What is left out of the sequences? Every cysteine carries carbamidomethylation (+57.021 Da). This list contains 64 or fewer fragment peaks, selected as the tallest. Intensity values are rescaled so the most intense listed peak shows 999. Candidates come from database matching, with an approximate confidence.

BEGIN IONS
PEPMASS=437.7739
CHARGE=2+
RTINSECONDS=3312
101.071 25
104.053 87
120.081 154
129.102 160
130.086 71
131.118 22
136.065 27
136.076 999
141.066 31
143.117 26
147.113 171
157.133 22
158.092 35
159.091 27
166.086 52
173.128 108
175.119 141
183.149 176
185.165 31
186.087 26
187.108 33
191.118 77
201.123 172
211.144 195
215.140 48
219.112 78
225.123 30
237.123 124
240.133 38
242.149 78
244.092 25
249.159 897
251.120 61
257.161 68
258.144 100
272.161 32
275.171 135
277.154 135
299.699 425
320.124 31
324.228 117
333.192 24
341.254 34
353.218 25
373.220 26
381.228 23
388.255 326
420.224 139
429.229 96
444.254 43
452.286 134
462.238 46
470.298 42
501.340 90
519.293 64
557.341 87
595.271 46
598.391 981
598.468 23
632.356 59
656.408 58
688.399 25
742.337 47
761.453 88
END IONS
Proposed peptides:
1. IYPILQK (prob. 99%)
Mass error: +1.0 ppm; Matched intensity: 69%; Cleavages seen: 6 of 6; Precursor neutral mass: 873.533 Da; Residues whose order the peaks leave open: none
Peaks accounted for: Y immonium = 136.076, y5 = 598.391, a2 = 249.159, y5^2+ = 299.699, y3 = 388.255, int. PI = 211.144, int. PI-CO = 183.149, y1 = 147.113, y1-H2O = 129.102, y2 = 275.171, b2 = 277.154, int. PILQ = 452.286, int. PIL = 324.228, y2-NH3 = 258.144, y4 = 501.340, y6 = 761.453, int. LQ = 242.149, y1-NH3 = 130.086, y2-H2O = 257.161, Q immonium = 101.071, y6^2+ = 381.228

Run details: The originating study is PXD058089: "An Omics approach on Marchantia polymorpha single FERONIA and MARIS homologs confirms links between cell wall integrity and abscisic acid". Species sampled: Marchantia polymorpha. Experimental condition: run type: fraction series; material: thallus with rhizoids; pooled conditions: Tak-1, Tak-2, Mpfer-1, Mpmri-1; extract: strong cation exchange fractionation; fraction: SCX fraction 6. Digestion: trypsin. Acquisition details: instrument Q Exactive Plus, fragmentation HCD.